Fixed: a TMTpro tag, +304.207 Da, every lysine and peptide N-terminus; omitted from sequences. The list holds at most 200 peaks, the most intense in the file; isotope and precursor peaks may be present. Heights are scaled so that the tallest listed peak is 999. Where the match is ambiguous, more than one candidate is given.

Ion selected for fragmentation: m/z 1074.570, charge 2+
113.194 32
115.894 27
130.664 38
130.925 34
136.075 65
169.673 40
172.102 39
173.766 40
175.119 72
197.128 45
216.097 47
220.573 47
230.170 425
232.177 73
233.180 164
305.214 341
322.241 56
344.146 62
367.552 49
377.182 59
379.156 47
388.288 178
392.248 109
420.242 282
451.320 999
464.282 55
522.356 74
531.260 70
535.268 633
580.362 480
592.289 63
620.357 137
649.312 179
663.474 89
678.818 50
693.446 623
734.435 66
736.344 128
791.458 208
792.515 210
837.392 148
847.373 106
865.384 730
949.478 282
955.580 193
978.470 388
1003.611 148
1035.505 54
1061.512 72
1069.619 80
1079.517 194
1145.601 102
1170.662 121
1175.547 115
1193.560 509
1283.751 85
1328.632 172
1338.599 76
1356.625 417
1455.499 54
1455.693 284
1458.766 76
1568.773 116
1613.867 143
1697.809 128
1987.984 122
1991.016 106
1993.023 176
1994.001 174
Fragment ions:
451.320: y1
580.362: y2
693.446: y3
792.515: y4
955.580: y5
1069.619: y6
1170.662: y7
1283.751: y8
1613.867: y12
420.242: b1
535.268: b2
592.289: b3
649.312: b4
736.344: b5
865.384: b6
978.470: b7
1079.517: b8
1193.560: b9
1356.625: b10
1455.693: b11
1568.773: b12
1697.809: b13
847.373: b6-18
1061.512: b8-18
1175.547: b9-18
392.248: a1
837.392: a6
1328.632: a10
216.097: int TN
377.182: int NYV
136.075: imm Y
305.214: cleaved tag
Candidate: DDGGSEITNYVLEK (0.99)
Explained intensity: 70% | Bonds covered: 13 of 13 | Measured neutral mass: 2147.125 Da

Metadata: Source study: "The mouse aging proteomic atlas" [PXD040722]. Sample species: Mus musculus. The sample: strain: C57BL/6J; genotype: wild type; mixed in run: ages 6, 15, 24 and 30 months. The proteins underwent trypsin digestion. Data were collected on Orbitrap Fusion Lumos.